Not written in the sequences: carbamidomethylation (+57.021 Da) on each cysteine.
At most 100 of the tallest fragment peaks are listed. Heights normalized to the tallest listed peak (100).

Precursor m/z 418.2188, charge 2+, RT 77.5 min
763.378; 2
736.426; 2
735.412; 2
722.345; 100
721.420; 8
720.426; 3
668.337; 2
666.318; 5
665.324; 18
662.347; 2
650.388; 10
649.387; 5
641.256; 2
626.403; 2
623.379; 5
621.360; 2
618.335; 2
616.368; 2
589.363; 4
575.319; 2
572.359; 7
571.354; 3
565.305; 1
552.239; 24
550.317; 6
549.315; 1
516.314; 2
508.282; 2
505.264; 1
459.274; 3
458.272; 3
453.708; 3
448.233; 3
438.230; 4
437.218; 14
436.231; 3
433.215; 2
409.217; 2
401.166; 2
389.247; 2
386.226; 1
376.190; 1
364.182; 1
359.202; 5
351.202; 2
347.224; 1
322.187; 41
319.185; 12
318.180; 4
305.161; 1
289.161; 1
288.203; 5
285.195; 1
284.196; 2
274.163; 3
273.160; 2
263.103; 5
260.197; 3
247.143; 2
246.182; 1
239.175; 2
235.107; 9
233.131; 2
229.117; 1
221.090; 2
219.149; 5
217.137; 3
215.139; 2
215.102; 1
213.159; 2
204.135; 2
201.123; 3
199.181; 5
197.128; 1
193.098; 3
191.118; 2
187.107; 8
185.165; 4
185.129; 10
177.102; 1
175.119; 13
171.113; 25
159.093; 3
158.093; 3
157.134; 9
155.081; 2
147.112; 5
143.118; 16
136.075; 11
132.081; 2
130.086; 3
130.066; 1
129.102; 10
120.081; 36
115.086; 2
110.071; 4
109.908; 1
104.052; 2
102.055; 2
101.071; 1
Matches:
1) IGIDDFR | 0.99
Modified residues: none
Molecular formula: C37H58N10O12
Calculated mass: 834.4236 Da
Matched intensity: 54%
Bond coverage: 6 of 6
Precursor neutral mass: 834.423 Da
Order taken from the database: none
Ion assignments: 722.345 = y6+, 322.187 = y2+, 120.081 = imm. F, 171.113 = b2+, 552.239 = y4+, 665.324 = y5+, 143.118 = a2+, 437.218 = y3+, 175.119 = y1+, 235.107 = int(DF-CO), 263.103 = int(DF), 158.093 = y1-NH3+, 201.123 = int(ID-CO), 284.196 = b3+, 409.217 = p-H2O++, 401.166 = int(GIDD), 305.161 = y2-NH3+, 229.117 = int(ID)

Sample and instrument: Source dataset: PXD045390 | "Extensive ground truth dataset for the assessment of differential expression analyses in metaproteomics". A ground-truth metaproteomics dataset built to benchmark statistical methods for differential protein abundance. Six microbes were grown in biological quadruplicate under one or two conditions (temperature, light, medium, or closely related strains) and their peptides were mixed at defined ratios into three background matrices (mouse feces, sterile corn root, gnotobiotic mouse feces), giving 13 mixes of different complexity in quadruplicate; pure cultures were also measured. Enzyme used for proteolysis: trypsin. Spectra were recorded on Orbitrap Exploris 480 using HCD fragmentation.